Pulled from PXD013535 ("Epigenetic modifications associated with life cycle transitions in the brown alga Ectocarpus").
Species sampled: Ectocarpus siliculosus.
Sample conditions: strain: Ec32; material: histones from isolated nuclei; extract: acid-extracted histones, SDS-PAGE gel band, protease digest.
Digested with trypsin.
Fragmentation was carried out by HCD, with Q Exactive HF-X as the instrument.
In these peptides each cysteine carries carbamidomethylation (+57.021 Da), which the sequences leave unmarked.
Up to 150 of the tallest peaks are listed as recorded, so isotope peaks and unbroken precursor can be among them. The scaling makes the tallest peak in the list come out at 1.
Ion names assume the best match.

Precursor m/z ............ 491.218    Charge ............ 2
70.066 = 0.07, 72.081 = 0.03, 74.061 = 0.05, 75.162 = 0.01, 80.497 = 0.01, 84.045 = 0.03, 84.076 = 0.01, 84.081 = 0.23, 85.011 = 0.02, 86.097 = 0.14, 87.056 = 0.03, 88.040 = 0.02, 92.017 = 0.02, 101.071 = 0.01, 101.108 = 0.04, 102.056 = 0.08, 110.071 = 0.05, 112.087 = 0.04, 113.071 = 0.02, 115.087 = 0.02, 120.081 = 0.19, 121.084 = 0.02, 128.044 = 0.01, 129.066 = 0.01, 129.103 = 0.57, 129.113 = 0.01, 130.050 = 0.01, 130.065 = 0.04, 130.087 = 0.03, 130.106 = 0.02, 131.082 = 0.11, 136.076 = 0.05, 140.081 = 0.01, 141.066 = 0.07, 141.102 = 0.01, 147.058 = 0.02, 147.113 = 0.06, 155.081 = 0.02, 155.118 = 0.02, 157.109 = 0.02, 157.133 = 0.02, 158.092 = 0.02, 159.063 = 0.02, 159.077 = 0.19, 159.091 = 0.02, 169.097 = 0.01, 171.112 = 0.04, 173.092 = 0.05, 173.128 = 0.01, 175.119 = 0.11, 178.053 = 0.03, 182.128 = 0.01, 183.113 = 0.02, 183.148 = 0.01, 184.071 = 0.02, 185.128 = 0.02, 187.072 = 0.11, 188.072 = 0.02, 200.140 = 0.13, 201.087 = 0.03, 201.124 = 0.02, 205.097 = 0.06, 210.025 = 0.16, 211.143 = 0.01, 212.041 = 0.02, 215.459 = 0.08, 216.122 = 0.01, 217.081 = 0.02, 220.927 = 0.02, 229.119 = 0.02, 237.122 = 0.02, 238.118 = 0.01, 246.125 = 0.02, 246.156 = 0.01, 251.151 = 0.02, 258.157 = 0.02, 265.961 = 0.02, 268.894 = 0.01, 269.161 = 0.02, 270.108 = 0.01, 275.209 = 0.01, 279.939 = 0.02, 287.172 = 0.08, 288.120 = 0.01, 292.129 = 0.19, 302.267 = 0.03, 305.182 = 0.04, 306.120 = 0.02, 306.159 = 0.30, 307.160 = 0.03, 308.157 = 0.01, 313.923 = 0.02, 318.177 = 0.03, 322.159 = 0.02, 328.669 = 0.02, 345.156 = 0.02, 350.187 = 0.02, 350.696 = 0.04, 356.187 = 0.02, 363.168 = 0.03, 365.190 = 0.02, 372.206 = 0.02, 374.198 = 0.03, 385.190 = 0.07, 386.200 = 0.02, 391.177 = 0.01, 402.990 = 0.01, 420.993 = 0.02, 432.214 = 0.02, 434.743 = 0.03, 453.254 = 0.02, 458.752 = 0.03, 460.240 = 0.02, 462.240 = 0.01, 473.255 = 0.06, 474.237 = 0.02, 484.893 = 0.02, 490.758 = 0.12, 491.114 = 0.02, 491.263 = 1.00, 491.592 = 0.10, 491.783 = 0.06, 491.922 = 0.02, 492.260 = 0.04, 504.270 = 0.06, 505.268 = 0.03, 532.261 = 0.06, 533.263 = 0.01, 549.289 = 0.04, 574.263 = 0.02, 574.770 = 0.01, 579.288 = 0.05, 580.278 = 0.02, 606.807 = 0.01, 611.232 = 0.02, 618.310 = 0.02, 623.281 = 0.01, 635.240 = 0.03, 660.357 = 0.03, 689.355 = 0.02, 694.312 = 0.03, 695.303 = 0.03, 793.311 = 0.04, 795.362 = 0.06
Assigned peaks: 147.113 [y1 +K]; 318.177 [y3 +GN]; 432.214 [y4 +N]; 579.288 [y5 +F]; 694.312 [y6 +D]; 795.362 [y7 +T]; 187.072 [b2 +GE]; 288.120 [b3 +T]; 129.103 [y1-H2O]; 130.087 [y1-NH3]; 270.108 [b3-H2O]; 159.077 [a2]; 74.061 [imm T]; 84.045 [imm E-H2O]; 84.081 [imm K-NH3]; 87.056 [imm N]; 88.040 [imm D]; 101.108 [imm K]; 102.056 [imm E]; 120.081 [imm F]; 121.084 [imm F isotope]
Putative peptide: GETDFNGNK
Estimated probability: 0.90
Modifications: none
Elemental formula: C40H60N12O17
Calculated monoisotopic mass: 980.4199 Da
Backbone bonds with an ion: 6 of 8
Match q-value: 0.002
Protein: PsbP C-terminal domain-containing protein (Esi_0368_0002, D8LLI1)
Specificity: one end was not made by the enzyme